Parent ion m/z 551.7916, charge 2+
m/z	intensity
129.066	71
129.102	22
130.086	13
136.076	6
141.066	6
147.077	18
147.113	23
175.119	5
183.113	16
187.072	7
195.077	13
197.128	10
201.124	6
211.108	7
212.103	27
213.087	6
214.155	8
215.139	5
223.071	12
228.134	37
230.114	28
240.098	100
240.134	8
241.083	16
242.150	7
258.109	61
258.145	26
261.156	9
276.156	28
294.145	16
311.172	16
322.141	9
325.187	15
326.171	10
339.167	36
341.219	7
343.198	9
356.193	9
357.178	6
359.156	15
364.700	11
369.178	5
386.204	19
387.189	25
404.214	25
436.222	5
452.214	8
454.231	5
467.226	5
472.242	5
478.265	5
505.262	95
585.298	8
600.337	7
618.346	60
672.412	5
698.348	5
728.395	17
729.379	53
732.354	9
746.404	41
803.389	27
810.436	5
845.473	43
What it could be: {"EQVQITQEK": "99%"}
Elemental formula: C46H79N13O18
Calculated mass: 1101.5666 Da
Bonds covered: 7 of 8
Source protein: Titin (TTN, Q8WZ42)
Position in protein: 638-646
Precursor neutral mass: 1101.569 Da
Residues the ladder does not order: E1-Q2
Fragment matches: 147.113 -> y1, 276.156 -> y2, 404.214 -> y3, 505.262 -> y4, 618.346 -> y5, 746.404 -> y6, 845.473 -> y7, 258.109 -> b2, 357.178 -> b3, 129.102 -> y1-H2O, 130.086 -> y1-NH3, 258.145 -> y2-H2O, 386.204 -> y3-H2O, 387.189 -> y3-NH3, 600.337 -> y5-H2O, 728.395 -> y6-H2O, 729.379 -> y6-NH3, 364.700 -> y6-H2O++, 478.265 -> y8-H2O++, 240.098 -> b2-H2O, 241.083 -> b2-NH3, 339.167 -> b3-H2O, 467.226 -> b4-H2O, 230.114 -> a2, 197.128 -> internal-IT-H2O, 214.155 -> internal-QI-CO, 215.139 -> internal-IT, 228.134 -> internal-QV, 242.150 -> internal-QI, 325.187 -> internal-QIT-H2O, 341.219 -> internal-VQI, 343.198 -> internal-QIT, 356.193 -> internal-QVQ, 359.156 -> internal-TQE, 472.242 -> internal-ITQE

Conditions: Species sampled: Homo sapiens. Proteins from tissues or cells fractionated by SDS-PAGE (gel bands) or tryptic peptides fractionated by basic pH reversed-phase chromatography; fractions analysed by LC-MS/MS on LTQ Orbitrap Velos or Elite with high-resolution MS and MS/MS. The sample: clinical group: histologically normal; time: adult; material: heart; extract: basic reversed-phase peptide fractionation; method: basic reversed-phase fractionation, LTQ Orbitrap Elite; fraction: 14. Protease for the digest: trypsin. Fragmentation by HCD.